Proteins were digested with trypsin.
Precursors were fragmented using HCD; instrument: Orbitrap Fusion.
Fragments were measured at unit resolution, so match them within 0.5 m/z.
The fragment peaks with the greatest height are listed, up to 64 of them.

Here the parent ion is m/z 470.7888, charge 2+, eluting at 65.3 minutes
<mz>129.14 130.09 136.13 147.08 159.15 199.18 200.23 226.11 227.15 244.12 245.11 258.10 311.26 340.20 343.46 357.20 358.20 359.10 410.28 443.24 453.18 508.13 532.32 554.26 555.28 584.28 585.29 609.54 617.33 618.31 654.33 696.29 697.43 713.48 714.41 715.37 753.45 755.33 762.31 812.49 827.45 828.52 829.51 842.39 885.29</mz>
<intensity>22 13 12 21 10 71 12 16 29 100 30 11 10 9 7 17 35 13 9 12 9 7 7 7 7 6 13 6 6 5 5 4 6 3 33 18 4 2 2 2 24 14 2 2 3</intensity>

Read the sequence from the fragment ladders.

The precursor ion (m/z 470.7888, charge 2+) has a neutral mass of 939.563 Da.

y series, read from the C-terminus, beginning at water plus a proton (19.018):
y1 147.08: +128.06 = K/Q
y2 244.12: +97.04 = P
y3 357.20: +113.08 = L/I
y5 585.29: +228.09 = a mass that would fit D + L/I, or E + V, or M + P, or N + N
y6 714.41: +129.12 = E
y7 827.45: +113.04 = L/I
From the last y ion to the intact peptide (MH+): 113.12 = L/I

Start at 1.007 (a proton) and follow the b series from the N-terminus:
b2 227.15: +226.14 = a mass that would fit E + P, or L/I + L/I
b 584.28: +357.13 = an unassigned stretch
b 697.43: +113.15 = L/I
From the last b ion up to MH+ less water: 225.13 = a mass that would fit K/Q + P

Sequence with mass gaps: LLE[gap 228.09]LP(K/Q). I and L are not distinguished.

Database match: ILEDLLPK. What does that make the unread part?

DL accounts for the 228.09 gap (calc. 228.111).
Calculated mass 939.564 Da; observed 939.563 Da.

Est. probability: 0.99
Peaks accounted for:
y1+ 147.08
y2+ 244.12
y3+ 357.20
y5+ 585.29
y6+ 714.41
y6++ 358.20
y7+ 827.45
b2+ 227.15
b5+ 584.28
b6+ 697.43
y1-H2O+ 129.14
y2-H2O+ 226.11
y3-NH3+ 340.20
y6-H2O+ 696.29
b4-H2O+ 453.18
a2+ 199.18
a4+ 443.24
y6+ isotope 715.37
y7+ isotope 828.52